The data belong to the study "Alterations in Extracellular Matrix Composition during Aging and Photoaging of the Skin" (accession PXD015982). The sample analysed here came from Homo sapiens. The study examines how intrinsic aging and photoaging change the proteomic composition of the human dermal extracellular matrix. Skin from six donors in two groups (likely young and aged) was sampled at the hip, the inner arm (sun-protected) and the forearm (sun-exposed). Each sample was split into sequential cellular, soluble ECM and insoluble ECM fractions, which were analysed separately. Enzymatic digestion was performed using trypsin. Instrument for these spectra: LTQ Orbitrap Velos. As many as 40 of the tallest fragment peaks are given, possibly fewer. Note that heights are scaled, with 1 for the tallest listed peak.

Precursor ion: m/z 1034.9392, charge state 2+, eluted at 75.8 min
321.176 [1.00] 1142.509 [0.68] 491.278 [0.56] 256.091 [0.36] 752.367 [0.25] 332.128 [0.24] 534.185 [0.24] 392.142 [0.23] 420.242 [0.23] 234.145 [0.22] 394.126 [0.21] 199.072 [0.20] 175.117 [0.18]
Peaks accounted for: 234.145: y2, 321.176: y3, 420.242: y4, 491.278: y5, 1142.509: y10, 256.091: b3-H2O, 534.185: b5-H2O, 332.128: int MEA, 392.142: int DEF, 394.126: int YDD
Rank 1: GSEYDDFLDEFMEAVSSK - good, 90%
Error: +0.9 ppm
Intensity explained: 86%
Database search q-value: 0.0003
Protein match: NADP-dependent malic enzyme (ME1, P48163)
Order taken from the database: G1-L8, D9-E13, S17-K18